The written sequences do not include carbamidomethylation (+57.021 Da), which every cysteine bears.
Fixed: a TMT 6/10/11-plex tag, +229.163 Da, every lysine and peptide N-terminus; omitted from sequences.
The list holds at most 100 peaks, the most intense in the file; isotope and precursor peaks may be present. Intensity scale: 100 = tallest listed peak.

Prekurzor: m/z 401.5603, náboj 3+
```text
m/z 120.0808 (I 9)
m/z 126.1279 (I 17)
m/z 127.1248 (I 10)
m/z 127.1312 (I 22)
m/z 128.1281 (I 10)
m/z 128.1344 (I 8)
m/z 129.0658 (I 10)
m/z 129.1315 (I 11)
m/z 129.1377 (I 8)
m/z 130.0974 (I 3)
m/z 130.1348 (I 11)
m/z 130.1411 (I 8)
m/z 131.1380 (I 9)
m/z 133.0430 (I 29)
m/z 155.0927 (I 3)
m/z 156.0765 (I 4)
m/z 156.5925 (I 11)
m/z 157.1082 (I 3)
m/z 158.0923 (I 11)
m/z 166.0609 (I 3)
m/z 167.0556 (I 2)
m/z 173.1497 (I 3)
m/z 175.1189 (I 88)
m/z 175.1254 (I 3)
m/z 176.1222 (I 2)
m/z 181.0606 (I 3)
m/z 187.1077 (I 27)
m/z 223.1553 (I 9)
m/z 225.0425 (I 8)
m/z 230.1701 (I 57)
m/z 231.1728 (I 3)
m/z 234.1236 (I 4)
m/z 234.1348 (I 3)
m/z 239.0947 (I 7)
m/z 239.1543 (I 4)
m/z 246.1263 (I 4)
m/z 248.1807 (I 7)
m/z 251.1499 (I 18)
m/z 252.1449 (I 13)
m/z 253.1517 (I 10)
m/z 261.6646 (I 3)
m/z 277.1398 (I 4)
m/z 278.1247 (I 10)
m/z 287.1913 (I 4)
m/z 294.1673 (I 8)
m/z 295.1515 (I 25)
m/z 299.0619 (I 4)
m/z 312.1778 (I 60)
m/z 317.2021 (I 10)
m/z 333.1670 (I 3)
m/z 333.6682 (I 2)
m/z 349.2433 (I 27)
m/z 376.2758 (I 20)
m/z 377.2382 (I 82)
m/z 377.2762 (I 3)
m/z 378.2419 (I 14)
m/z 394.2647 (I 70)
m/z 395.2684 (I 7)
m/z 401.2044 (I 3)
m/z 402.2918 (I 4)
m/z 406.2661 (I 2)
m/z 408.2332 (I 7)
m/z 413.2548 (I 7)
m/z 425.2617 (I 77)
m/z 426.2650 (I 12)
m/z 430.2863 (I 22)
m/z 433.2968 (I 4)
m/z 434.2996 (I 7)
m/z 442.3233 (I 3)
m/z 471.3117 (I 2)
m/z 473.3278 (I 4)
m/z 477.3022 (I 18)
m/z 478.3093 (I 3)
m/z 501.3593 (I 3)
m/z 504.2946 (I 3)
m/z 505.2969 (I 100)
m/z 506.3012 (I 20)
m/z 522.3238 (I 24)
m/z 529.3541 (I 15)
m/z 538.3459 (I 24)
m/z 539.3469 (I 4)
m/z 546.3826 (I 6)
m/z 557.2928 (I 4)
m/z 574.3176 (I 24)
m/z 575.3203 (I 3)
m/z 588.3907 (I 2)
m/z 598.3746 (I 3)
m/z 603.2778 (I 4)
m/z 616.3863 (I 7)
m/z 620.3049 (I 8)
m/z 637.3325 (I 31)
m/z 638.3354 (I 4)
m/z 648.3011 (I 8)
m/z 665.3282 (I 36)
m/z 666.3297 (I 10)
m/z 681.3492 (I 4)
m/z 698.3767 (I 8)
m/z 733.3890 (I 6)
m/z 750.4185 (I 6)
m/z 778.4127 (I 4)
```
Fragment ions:
175.1189 y(1)
312.1778 y(2)
156.5925 y(2)++
425.2617 y(3)
538.3459 y(4)
698.3767 y(5)
377.2382 b(1)
505.2969 b(2)
665.3282 b(3)
778.4127 b(4)
157.1082 y(1)-H2O
158.0923 y(1)-NH3
294.1673 y(2)-H2O
295.1515 y(2)-NH3
408.2332 y(3)-NH3
681.3492 y(5)-NH3
648.3011 b(3)-NH3
349.2433 a(1)
477.3022 a(2)
637.3325 a(3)
750.4185 a(4)
223.1553 internal-LH-CO
251.1499 internal-LH
120.0808 immonium F
133.0430 immonium C(cam)
230.1701 tag ion
126.1279 reporter
127.1248 reporter
127.1312 reporter
128.1281 reporter
128.1344 reporter
129.1315 reporter
129.1377 reporter
130.1348 reporter
130.1411 reporter
131.1380 reporter
176.1222 y(1) M+1
231.1728 tag ion M+1
378.2419 b(1) M+1
426.2650 y(3) M+1
478.3093 a(2) M+1
506.3012 b(2) M+1
539.3469 y(4) M+1
638.3354 a(3) M+1
666.3297 b(3) M+1
Rank 1: FQCLLHR
Posterior probability: 99%
Theoretical neutral mass: 1201.6593 Da
Precursor error: -0.2 ppm
Matched intensity: 69%
Backbone bonds with an ion: 6 of 6
Protein: X-ray repair cross-complementing protein 5 (XRCC5, P13010)
Residues: 491-497
Organism: Homo sapiens
Precursor neutral mass: 1201.659 Da
Cleavage: one end was not made by the enzyme

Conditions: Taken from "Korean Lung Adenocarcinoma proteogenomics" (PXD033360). The material is from Homo sapiens. Conditions of this sample: material: lung tissue; clinical group: never-smoker lung adenocarcinoma without EGFR or ALK alteration; extract: tryptic peptides, high-pH reversed-phase fraction, global proteome; fraction: 22. Digestion: trypsin. Fragmentation was carried out by HCD, with Q Exactive as the instrument.